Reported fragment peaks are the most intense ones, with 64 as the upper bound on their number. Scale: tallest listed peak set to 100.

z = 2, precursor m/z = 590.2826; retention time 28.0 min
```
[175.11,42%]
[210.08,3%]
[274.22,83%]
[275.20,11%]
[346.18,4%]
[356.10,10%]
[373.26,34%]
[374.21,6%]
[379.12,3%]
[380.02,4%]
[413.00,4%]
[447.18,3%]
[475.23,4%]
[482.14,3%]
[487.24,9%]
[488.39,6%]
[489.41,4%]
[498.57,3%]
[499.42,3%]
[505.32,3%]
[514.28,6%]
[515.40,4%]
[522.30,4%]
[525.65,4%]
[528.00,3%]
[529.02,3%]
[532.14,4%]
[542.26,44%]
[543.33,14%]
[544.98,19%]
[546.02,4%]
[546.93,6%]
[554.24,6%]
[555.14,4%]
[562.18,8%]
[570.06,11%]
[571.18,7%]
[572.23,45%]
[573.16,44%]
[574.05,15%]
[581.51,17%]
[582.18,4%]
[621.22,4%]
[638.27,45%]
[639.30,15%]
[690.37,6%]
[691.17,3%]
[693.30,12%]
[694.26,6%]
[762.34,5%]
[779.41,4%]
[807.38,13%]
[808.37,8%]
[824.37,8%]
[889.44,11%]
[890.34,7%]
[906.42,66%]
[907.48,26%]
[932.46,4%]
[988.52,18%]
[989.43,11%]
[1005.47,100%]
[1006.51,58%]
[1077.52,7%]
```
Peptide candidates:
- LNQWC[Trioxidation]NVVR (0.90)
PTMs: trioxidation on C5
Formula: C49H78N16O16S
Calculated monoisotopic mass: 1178.5502 Da
Bond coverage: 6 of 8
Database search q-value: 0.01
Species: Homo sapiens
Residues the ladder does not order: L1-Q3
Annotation: {"175.11": "y1", "210.08": "b2-H2O", "274.22": "y2", "356.10": "b3", "373.26": "y3", "374.21": "y3+i", "487.24": "y4", "514.28": "a4", "542.26": "b4", "543.33": "b4+i", "581.51": "precursor-H2O(2+)", "621.22": "y5-NH3", "638.27": "y5", "639.30": "y5+i", "693.30": "b5", "694.26": "b5+i", "807.38": "b6 or y6-NH3", "824.37": "y6", "889.44": "b7-NH3", "890.34": "b7-NH3+i", "906.42": "b7", "907.48": "b7+i", "988.52": "b8-NH3", "989.43": "b8-NH3+i", "1005.47": "b8", "1006.51": "b8+i"}

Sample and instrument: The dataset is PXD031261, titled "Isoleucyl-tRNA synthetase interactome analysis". Species sampled: Homo sapiens. Sample details: strain: HEK293T; material: cells; extract: anti-Flag affinity purification eluate, in-gel tryptic digest. Proteins were proteolysed with trypsin. Setup: Orbitrap Fusion Lumos, CID. Low-resolution MS/MS; allow 0.5 m/z on fragment masses.